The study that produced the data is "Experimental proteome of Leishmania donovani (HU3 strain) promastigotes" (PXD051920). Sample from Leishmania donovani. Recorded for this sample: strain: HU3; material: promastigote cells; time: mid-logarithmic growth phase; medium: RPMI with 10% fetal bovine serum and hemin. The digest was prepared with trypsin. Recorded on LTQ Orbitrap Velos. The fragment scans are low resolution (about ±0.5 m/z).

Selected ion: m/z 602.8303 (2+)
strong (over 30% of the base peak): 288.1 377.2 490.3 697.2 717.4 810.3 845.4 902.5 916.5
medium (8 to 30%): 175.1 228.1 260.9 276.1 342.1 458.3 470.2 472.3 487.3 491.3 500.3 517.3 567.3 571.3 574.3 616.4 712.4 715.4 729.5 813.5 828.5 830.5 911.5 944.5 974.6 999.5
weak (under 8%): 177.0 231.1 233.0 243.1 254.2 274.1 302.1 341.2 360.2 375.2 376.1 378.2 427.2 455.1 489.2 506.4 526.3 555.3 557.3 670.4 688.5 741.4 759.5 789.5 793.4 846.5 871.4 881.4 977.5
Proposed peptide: EMVQNIITTR (fairly high)
Elemental formula: C50H89N15O17S
Calculated monoisotopic mass: 1203.6282 Da
Error: +14.8 ppm
Backbone bonds with an ion: 8 of 9
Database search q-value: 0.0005
Order not shown by the fragments: E1-M2
Peak identities:
y1: 175.1
a2: 233.0
b2-H2O: 243.1
y2: 276.1
y5^2: 302.1
b3-H2O: 342.1
y3: 377.2
y3 13C: 378.2
b4-H2O: 470.2
y4-H2O: 472.3
y4: 490.3
y4 13C: 491.3
b6-H2O: 697.2
b6: 715.4
y6: 717.4
b7: 828.5
y7: 845.4
y7 13C: 846.5
b8-H2O: 911.5
y8: 944.5